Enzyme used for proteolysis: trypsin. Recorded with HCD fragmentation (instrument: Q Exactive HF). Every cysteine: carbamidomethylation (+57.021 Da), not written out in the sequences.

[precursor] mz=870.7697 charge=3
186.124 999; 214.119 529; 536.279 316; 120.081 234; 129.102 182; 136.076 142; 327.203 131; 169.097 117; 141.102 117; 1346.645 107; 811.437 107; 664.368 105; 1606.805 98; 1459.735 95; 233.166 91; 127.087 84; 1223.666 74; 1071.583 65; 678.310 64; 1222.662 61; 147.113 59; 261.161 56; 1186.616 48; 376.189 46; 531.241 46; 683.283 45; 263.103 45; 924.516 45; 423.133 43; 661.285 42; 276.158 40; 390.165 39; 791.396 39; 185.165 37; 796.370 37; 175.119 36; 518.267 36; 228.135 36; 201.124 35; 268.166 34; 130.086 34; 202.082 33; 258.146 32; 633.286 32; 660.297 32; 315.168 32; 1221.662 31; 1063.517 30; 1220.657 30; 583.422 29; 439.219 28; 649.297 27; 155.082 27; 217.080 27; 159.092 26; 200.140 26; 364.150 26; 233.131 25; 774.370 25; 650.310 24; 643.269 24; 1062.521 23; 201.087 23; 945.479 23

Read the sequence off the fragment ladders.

At charge 3+, a precursor m/z of 870.7697 gives a neutral mass of 2609.287 Da.

y series, C-terminal residue first, counted from water plus a proton (19.018):
y1 147.113: +128.095 = K
y2 276.158: +129.045 = E
y3 439.219: +163.061 = Y
y4 536.279: +97.060 = P
y5 664.368: +128.089 = K
y6 811.437: +147.069 = F
y7 924.516: +113.079 = L/I
y8 1071.583: +147.067 = F
y9 1186.616: +115.033 = D
y10 1346.645: +160.029 = C(+57.02)
y11 1459.735: +113.090 = L/I
y12 1606.805: +147.070 = F
Last y ion to MH+: 1003.49 = a gap (residues unknown)

b series, read from the N-terminus, beginning at a proton (1.007):
b2 214.119: +213.112 = a gap, perhaps G + R, or N + V
b3 327.203: +113.084 = L/I

The complement of y 1606.805 lies 677.29 from b 327.203: a gap (residues unknown)

These singly charged ions give only part of the sequence: [gap 213.112]L[gap 677.29]FLCDFLFKPYEK. I and L are not distinguished.

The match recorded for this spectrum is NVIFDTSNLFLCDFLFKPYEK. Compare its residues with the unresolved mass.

213.112: NV, 213.111 by calculation
677.29: FDTSNL, 677.302 by calculation
Peptide mass: 2609.288 Da (calculated).

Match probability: 99%
Labelled peaks: y1 147.113, y2 276.158, y3 439.219, y4 536.279, y5 664.368, y6 811.437, y7 924.516, y8 1071.583, y9 1186.616, y10 1346.645, y11 1459.735, y12 1606.805, b2 214.119, b3 327.203, y1-H2O 129.102, y1-NH3 130.086, y2-H2O 258.146, y4-H2O 518.267, a2 186.124, int(NL-CO) 200.140, int(SN) 202.082, int(NL) 228.135, int(IF-CO) 233.166, int(IF) 261.161, int(FD) 263.103, int(SNL) 315.168, int(FDT) 364.150, int(IFD) 376.189, int(PYE) 390.165, int(CDF) 423.133, imm(F) 120.081, imm(Y) 136.076